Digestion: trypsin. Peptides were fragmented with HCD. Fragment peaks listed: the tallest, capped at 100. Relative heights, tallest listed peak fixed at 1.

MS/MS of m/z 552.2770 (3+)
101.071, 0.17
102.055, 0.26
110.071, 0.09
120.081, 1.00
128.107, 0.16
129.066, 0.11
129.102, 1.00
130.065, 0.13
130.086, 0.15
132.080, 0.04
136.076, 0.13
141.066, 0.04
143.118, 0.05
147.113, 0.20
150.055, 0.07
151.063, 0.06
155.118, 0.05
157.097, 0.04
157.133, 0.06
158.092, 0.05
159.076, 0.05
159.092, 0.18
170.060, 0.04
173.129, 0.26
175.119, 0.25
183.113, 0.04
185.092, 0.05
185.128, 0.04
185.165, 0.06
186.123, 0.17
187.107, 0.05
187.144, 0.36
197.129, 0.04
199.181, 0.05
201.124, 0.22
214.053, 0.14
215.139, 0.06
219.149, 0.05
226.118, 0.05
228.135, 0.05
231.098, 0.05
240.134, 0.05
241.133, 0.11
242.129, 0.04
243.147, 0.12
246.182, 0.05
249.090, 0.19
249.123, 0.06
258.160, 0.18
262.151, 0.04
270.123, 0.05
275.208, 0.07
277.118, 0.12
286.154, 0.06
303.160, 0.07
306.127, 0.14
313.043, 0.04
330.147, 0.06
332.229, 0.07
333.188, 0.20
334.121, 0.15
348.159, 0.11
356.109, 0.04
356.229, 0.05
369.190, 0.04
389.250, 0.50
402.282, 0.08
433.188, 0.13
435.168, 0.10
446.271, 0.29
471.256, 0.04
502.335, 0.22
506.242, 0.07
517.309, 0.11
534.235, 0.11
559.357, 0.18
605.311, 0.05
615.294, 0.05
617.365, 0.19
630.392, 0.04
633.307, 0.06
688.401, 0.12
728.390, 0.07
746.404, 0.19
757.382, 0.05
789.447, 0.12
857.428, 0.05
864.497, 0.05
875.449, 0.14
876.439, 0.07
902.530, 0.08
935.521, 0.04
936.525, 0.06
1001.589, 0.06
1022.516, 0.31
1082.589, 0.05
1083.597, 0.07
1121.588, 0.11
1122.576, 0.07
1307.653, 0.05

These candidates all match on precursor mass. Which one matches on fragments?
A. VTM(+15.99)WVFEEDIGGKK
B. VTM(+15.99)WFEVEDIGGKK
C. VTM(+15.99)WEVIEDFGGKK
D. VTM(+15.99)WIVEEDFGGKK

A, VTM(+15.99)WVFEEDIGGKK. A count of matched b and y ions gives 15 for A, 12 for B, 10 for C and 11 for D.

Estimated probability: 99%
Peak labels:
- 147.113: y1
- 275.208: y2
- 332.229: y3
- 389.250: y4
- 502.335: y5
- 617.365: y6
- 746.404: y7
- 875.449: y8
- 1022.516: y9
- 1121.588: y10
- 1307.653: y11
- 201.124: b2
- 348.159: b3
- 534.235: b4
- 633.307: b5
- 129.102: y1-H2O
- 130.086: y1-NH3
- 728.390: y7-H2O
- 183.113: b2-H2O
- 330.147: b3-H2O
- 615.294: b5-H2O
- 173.129: a2
- 506.242: a4
- 605.311: a5
- 228.135: internal IGG
- 243.147: internal GGK
- 356.229: internal IGGK
- 433.188: internal M(+15.99)WV
- 435.168: internal TM(+15.99)W
- 102.055: Imm-E
- 120.081: Imm-F
- 159.092: Imm-W